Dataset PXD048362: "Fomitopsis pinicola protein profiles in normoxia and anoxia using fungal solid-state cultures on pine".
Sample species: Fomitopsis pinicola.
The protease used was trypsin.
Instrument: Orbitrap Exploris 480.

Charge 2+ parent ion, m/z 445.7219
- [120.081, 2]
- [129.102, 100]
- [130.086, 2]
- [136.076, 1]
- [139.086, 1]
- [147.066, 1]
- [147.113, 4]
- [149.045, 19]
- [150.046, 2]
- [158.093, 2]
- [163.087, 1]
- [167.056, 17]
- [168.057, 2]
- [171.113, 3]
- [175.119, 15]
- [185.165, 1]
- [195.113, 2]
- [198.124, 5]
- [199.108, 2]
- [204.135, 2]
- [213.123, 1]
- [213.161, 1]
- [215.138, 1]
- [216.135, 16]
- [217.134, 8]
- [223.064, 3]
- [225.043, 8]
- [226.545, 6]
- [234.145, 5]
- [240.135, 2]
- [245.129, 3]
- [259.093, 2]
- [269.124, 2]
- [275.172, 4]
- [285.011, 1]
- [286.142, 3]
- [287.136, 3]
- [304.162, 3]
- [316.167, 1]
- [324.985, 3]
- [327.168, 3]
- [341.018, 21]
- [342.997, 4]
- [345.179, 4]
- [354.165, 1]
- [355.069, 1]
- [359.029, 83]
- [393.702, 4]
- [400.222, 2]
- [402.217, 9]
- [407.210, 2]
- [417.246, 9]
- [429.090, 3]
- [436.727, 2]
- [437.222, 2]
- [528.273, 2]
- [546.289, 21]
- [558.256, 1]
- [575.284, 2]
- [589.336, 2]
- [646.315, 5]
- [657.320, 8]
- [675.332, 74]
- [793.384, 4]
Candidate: PFAQGDAGK (0.90)
PTMs: none | Calculated monoisotopic mass: 889.4294 Da | Precursor mass error: -0.2 ppm | Intensity explained: 26% | Backbone bonds with an ion: 6 of 8 | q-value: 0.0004 | Source protein: Cytochrome c domain-containing protein (FOMPIDRAFT_1021297, S8EMT0) | Order not fixed by the main ion series: Q4-D6
Marked peaks: y1 147.113, y2 204.135, y3 275.172, y6 575.284, y7 646.315, y8 793.384, b2 245.129, b3 316.167, y1-H2O 129.102, y1-NH3 130.086, y6-NH3 558.256, a2 217.134, Imm-F 120.081